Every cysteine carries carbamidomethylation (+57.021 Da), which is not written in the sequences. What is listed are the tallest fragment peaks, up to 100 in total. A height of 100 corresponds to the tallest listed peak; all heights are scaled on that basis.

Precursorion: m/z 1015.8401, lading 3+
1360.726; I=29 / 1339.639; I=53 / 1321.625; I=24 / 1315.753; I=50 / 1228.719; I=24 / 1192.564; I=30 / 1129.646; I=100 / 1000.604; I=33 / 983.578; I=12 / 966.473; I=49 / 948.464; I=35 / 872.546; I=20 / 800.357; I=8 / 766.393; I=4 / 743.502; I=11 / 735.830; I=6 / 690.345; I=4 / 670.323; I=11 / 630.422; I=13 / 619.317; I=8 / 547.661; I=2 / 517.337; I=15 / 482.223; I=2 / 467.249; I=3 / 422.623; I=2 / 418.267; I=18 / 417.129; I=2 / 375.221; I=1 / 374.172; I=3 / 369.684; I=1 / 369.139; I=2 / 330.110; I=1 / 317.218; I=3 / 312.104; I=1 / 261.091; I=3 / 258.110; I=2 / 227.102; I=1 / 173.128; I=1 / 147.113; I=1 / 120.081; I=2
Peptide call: Q[Deamidated]FAPIHAEAPEFMEMSVEQEILVTGIK
Estimated probability: 98%
Other possibilities: none
Modified residues: deamidation on Q1
Calculated monoisotopic mass: 3044.4875 Da
Precursor error: +3.6 ppm
Intensity explained: 91%
Cleavages seen: 17 of 26
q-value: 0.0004
Source protein: ATP synthase F(1) complex subunit beta, mitochondrial (ATP5F1B, P06576)
Taxon: Homo sapiens
Measured neutral mass: 3044.498 Da
Stretches of unproven order: Q1-A7, E8-A9, P10-E11, G25-I26
Interpreted peaks:
immonium F	120.081
y1	147.113
int(PE)	227.102
int(EQ)	258.110
int(ME)	261.091
y3	317.218
int(PEF)	374.172
y4	418.267
y5	517.337
int(PIHAEA)	619.317
y6	630.422
b12 2+	670.323
b13 2+	735.830
y7	743.502
b7	766.393
b14 2+	800.357
y8	872.546
b9-H2O	948.464
b9	966.473
y9-NH3	983.578
y9	1000.604
y10	1129.646
b11	1192.564
y11	1228.719
y12	1315.753
b12-H2O	1321.625
b12	1339.639

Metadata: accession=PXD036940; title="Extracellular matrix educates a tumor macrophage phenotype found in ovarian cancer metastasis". The sample material stems from Homo sapiens. The digesting enzyme was trypsin. Data acquired on Q Exactive.